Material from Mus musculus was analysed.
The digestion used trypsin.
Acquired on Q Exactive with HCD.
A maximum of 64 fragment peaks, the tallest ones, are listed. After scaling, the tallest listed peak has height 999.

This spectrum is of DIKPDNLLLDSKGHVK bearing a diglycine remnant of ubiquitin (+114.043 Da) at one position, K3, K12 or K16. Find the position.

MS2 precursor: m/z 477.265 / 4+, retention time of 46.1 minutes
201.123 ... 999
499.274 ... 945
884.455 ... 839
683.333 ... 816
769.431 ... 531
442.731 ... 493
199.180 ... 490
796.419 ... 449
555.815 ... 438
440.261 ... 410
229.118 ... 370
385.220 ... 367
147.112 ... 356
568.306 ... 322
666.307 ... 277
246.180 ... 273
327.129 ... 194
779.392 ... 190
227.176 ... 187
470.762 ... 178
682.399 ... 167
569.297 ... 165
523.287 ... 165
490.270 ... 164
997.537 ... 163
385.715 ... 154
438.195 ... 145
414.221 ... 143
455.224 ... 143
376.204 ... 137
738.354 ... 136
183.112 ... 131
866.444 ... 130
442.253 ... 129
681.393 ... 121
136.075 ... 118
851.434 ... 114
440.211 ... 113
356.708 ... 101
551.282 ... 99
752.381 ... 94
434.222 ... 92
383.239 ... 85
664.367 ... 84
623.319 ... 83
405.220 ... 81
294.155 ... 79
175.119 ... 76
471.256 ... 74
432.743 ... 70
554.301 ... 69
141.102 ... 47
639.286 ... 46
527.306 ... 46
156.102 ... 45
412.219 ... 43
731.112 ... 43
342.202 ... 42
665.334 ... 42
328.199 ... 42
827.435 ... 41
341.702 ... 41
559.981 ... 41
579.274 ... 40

Modification at K12 explains y1 at 147.112, y2 at 246.180 and y4 at 440.261; modification at K16 does not. y8^2 at 499.274, y6 at 769.431 and y7 at 884.455 can be explained by K12 but not by K3. Site assignment: K12 (DIKPDNLLLDSK(gg)GHVK).

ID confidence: very strong, 99%
Peak identities:
  147.112 y1
  199.180 int(LL-28)
  201.123 a2
  227.176 int(LL)
  229.118 b2
  246.180 y2
  294.155 int(GHV)
  327.129 int(PDN)
  341.702 y5^2
  342.202 int(LLD)
  383.239 y3
  385.220 y6^2
  434.222 y7-17^2
  440.211 int(PDNL)
  440.261 y4
  442.731 y7^2
  455.224 int(KPDN)
  490.270 y8-18^2
  499.274 y8^2
  551.282 b5-18
  555.815 y9^2
  559.981 y14^3
  569.297 b5
  666.307 b6-17
  682.399 y5
  683.333 b6
  769.431 y6
  779.392 b7-17
  796.419 b7
  866.444 y7-18
  884.455 y7
  997.537 y8